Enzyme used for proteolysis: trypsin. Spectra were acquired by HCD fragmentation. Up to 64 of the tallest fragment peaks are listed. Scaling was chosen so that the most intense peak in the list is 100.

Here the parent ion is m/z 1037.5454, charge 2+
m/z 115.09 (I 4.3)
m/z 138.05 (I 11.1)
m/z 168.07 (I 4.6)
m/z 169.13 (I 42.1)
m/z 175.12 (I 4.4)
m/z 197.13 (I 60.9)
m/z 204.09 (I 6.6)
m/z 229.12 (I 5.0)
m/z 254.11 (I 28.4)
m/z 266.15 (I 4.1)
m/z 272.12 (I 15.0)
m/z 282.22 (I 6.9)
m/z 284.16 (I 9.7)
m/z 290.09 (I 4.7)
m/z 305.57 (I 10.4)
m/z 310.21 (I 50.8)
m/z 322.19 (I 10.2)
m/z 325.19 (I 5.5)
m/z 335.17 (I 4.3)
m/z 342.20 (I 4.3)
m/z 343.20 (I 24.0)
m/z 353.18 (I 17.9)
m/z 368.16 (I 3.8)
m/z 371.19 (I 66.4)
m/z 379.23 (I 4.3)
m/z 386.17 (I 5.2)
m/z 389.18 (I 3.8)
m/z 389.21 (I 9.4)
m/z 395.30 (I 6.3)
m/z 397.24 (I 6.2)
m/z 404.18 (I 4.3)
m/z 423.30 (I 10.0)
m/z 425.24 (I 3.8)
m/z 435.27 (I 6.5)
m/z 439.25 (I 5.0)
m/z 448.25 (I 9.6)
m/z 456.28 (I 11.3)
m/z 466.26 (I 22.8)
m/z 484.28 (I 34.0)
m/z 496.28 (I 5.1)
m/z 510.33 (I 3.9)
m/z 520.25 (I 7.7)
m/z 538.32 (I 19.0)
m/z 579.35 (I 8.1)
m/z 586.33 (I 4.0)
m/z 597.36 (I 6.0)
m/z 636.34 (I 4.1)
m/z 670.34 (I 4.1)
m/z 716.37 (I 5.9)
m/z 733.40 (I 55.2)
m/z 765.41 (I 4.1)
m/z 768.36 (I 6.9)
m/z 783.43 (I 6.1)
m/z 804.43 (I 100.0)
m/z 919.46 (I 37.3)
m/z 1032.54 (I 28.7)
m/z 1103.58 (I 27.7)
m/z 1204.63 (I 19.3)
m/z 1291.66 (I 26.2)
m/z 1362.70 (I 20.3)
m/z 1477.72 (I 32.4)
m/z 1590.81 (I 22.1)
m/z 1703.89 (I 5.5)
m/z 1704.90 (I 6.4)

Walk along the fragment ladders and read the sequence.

The precursor appears at m/z 1037.5454 with charge 2+; its neutral mass is 2073.076 Da.

y fragments, read from the C-terminus, starting with one water and one proton (19.018):
y2 322.19: +303.17 = a gap that fits F + R (order open)
y3 435.27: +113.08 = L/I
y5 636.34: +201.07 = a gap that fits N + S (order open)
y6 733.40: +97.06 = P
y7 804.43: +71.03 = A
y8 919.46: +115.03 = D
y9 1032.54: +113.08 = L/I
y10 1103.58: +71.04 = A
y11 1204.63: +101.05 = T
y12 1291.66: +87.03 = S
y13 1362.70: +71.04 = A
y14 1477.72: +115.02 = D
y15 1590.81: +113.09 = L/I
y16 1703.89: +113.08 = L/I
Whole peptide (MH+) minus the last y ion: 370.19 = unidentified residues

For the b series, read from the N-terminus and start from a proton (1.007):
b(n) 272.12: +271.11 = a gap that fits D + R (order open)
b(n) 371.19: +99.07 = V
b(n) 484.28: +113.09 = L/I
b(n) 597.36: +113.08 = L/I
b(n) 783.43: +186.07 = a gap that fits W, or A + D, or E + G (order open)

Reading, N- to C-terminus: <gap 271.11>VLLDASTALDAP<gap 201.07>L<gap 303.17> (unresolved stretches are given as masses). L stands for leucine or isoleucine, which have the same mass.

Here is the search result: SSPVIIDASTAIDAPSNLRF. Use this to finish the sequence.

- SSP: calculated 271.117, observed 271.11
- SN: calculated 201.075, observed 201.07
- RF: calculated 303.170, observed 303.17
The peptide's calculated mass is 2073.074 Da.

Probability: 99%
Labelled peaks: y7 at 804.43, b4 at 371.19, internal-PV at 197.13, y6 at 733.40, internal-PVI at 310.21, internal-PV-CO at 169.13, y8 at 919.46, b5 at 484.28, y14 at 1477.72, y9 at 1032.54, b3-H2O at 254.11, y10 at 1103.58, y12 at 1291.66, a4 at 343.20, b5-H2O at 466.26, y15 at 1590.81, y13 at 1362.70, y11 at 1204.63, internal-PVIID at 538.32, b4-H2O at 353.18, b3 at 272.12, a5 at 456.28, y2 at 322.19, internal-PVII at 423.30, internal-SPV at 284.16, b6-H2O at 579.35, y3 at 435.27, y16 iso1 at 1704.90, internal-SPVI at 397.24, b8 at 783.43, b6 at 597.36, y6-NH3 at 716.37, y16 at 1703.89, internal-ID at 229.12, internal-IID at 342.20, internal-SPV-H2O at 266.15, b8-H2O at 765.41, y5 at 636.34